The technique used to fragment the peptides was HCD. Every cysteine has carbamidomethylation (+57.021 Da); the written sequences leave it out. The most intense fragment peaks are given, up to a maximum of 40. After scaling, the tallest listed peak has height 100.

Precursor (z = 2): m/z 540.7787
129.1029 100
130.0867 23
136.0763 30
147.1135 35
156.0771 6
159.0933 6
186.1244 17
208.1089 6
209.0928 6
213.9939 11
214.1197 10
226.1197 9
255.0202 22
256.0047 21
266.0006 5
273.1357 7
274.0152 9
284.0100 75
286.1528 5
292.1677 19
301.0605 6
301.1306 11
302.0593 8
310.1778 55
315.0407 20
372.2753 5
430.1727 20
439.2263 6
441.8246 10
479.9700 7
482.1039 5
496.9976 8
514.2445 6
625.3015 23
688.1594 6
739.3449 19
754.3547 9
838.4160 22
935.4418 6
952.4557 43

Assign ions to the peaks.
147.11  y1
310.18  y2
625.30  y4
739.34  y5
838.42  y6
952.46  y7
129.10  y1-18
130.09  y1-17
292.17  y2-18
226.12  b2-17
754.35  b6-17
186.12  int NV-28
214.12  int NV
273.14  int NW-28
301.13  int NW
430.17  int NWE
514.24  int NVNW
136.08  Y immonium
159.09  W immonium

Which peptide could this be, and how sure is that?
KNVNWEYK
Certainty: confident